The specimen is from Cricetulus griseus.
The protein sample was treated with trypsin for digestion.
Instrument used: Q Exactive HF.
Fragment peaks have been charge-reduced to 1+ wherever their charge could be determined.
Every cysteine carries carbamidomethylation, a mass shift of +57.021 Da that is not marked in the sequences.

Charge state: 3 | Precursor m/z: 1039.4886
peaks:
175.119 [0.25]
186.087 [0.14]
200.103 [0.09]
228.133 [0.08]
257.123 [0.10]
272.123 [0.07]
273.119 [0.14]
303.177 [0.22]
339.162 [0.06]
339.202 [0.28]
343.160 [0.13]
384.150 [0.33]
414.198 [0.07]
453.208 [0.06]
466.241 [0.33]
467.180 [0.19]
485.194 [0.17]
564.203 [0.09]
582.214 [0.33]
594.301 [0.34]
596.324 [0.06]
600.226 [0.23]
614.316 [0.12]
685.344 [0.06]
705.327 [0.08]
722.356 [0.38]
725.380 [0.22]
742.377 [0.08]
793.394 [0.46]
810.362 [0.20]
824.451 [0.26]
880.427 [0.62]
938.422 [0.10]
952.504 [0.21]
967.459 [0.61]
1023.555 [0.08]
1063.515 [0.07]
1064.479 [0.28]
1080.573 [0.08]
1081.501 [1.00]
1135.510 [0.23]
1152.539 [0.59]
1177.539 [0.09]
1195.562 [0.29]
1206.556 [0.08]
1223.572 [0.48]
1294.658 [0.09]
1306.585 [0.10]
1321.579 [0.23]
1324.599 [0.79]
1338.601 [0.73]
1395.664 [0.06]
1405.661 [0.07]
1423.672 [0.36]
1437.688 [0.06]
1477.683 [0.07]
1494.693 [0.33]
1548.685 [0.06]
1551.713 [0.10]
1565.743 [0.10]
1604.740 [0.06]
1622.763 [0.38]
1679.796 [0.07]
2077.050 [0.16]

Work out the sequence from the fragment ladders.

Precursor record: m/z 1039.4886 | charge 3+ | neutral mass 3115.444 Da.

y series, read from the C-terminus, beginning at water plus a proton (19.018):
y1 175.119: +156.101 = R
y2 303.177: +128.058 = Q
y3 466.241: +163.064 = Y
y4 594.301: +128.060 = Q
y5 722.356: +128.055 = Q
y6 793.394: +71.038 = A
y7 880.427: +87.033 = S
y8 967.459: +87.032 = S
y9 1081.501: +114.042 = N
y10 1152.539: +71.038 = A
y11 1223.572: +71.033 = A
y12 1338.601: +115.029 = D
y? 1494.693: +156.092 = a gap that may be R, or G + V (this step gives no order)
y? 1565.743: +71.050 = A
What remains between the final y ion and the whole peptide (MH+)? 1550.71 = a gap, not read here

From a start of one proton (1.007), the b ions read from the N-terminal end:
b? 384.150: +383.143 = a gap, not read here
b? 485.194: +101.044 = T
b? 600.226: +115.032 = D
b? 810.362: +210.136 = a gap that may be L/I + P (this step gives no order)
b? 938.422: +128.060 = Q
b? 1195.562: +257.140 = a gap that may be E + K, or R + T (this step gives no order)
b? 1324.599: +129.037 = E
b? 1423.672: +99.073 = V
b? 1622.763: +199.091 = a gap that may be A + Q (this step gives no order)
b? 1679.796: +57.033 = G

The complement of y 1565.743 lies 128.04 from b 1423.672: Q
The complement of y 1338.601 lies 99.06 from b 1679.796: V

Putting the steps together: <383.143>TD<210.136>Q<257.140>EVQAGVDAANSSAQQYQR. This is not a full sequence.

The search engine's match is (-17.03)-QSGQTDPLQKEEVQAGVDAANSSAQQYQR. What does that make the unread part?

383.143: (-17.03)-QSGQ, 383.144 by calculation
210.136: PL, 210.137 by calculation
257.140: KE, 257.138 by calculation
Calculated mass 3115.444 Da; observed 3115.444 Da.

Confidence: 0.99
Peak identities: 175.119 -> y(1), 303.177 -> y(2), 466.241 -> y(3), 594.301 -> y(4), 722.356 -> y(5), 793.394 -> y(6), 880.427 -> y(7), 967.459 -> y(8), 1081.501 -> y(9), 1152.539 -> y(10), 1223.572 -> y(11), 1338.601 -> y(12), 1494.693 -> y(14), 1565.743 -> y(15), 384.150 -> b(4), 485.194 -> b(5), 600.226 -> b(6), 810.362 -> b(8), 938.422 -> b(9), 1195.562 -> b(11), 1324.599 -> b(12), 1423.672 -> b(13), 1622.763 -> b(15), 1679.796 -> b(16), 705.327 -> y(5)-NH3, 1064.479 -> y(9)-NH3, 1135.510 -> y(10)-NH3, 1206.556 -> y(11)-NH3, 1321.579 -> y(12)-NH3, 582.214 -> b(6)-H2O, 1177.539 -> b(11)-H2O, 1306.585 -> b(12)-H2O, 1405.661 -> b(13)-H2O, 1604.740 -> b(15)-H2O, 186.087 -> GQ internal, 200.103 -> QA internal, 228.133 -> VQ internal, 257.123 -> QQ internal, 272.123 -> GVD internal, 273.119 -> SGQ internal, 339.202 -> PLQ internal, 343.160 -> AGVD internal, 725.380 -> PLQKEE internal